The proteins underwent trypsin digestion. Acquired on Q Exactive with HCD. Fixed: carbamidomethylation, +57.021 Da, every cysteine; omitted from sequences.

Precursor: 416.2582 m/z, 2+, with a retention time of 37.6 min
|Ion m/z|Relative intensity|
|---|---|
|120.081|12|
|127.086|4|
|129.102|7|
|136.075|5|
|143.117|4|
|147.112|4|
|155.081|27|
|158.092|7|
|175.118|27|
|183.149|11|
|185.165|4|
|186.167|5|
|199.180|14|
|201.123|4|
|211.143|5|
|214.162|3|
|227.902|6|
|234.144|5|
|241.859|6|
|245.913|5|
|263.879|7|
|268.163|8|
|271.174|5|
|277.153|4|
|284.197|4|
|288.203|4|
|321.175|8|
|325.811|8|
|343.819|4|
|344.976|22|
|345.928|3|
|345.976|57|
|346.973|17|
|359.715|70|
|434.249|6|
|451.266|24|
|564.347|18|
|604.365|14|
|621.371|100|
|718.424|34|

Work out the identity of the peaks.
175.118 (y1), 288.203 (y2), 451.266 (y3), 564.347 (y4), 621.371 (y5), 718.424 (y6), 359.715 (y6++), 211.143 (b2), 268.163 (b3), 158.092 (y1-NH3), 271.174 (y2-NH3), 183.149 (a2), 127.086 (PG-CO internal), 155.081 (PG internal), 277.153 (IY internal), 136.075 (immonium Y)

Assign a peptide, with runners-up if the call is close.
LPGIYLR - 0.98

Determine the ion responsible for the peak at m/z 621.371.
The ion at m/z 621.371 is y5, corresponding to the last 5 residues (GIYLR), charge 1+.

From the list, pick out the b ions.
b2 and b3.